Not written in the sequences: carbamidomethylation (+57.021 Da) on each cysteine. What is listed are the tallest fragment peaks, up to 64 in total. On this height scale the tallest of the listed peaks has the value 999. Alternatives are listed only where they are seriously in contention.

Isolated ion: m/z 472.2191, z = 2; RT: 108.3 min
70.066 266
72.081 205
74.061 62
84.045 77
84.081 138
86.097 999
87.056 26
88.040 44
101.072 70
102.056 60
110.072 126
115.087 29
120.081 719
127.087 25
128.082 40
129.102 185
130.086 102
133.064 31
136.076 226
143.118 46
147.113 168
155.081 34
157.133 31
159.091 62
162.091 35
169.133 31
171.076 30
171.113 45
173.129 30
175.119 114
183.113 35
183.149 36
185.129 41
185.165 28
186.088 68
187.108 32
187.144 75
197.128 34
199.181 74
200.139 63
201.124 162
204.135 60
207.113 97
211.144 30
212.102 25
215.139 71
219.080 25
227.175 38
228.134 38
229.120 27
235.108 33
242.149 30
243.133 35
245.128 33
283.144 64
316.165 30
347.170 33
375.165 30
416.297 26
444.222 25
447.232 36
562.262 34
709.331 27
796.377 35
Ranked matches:
1) FSFDGWGK: 0.99
Elemental formula: C46H58N10O12
Theoretical neutral mass: 942.4236 Da
Error: +0.1 ppm
Explained intensity: 31%
Cleavages seen: 5 of 7
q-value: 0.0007
Precursor neutral mass: 942.424 Da
Residues whose order the peaks leave open: F1-S2, G5-W6
Peak assignments: 120.08 F immonium | 129.10 y1-H2O | 147.11 y1 | 84.08 K-NH3 immonium | 130.09 y1-NH3 | 207.11 a2 | 159.09 W immonium | 204.14 y2 | 88.04 D immonium | 447.23 y4 | 562.26 y5 | 235.11 b2 | 187.11 y2-NH3 | 709.33 y6

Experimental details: Organisms in this study: Caenorhabditis elegans and Homo sapiens. Digestion of the proteins employed trypsin. The peptide ions were fragmented by HCD; the mass spectrometer was Q Exactive HF.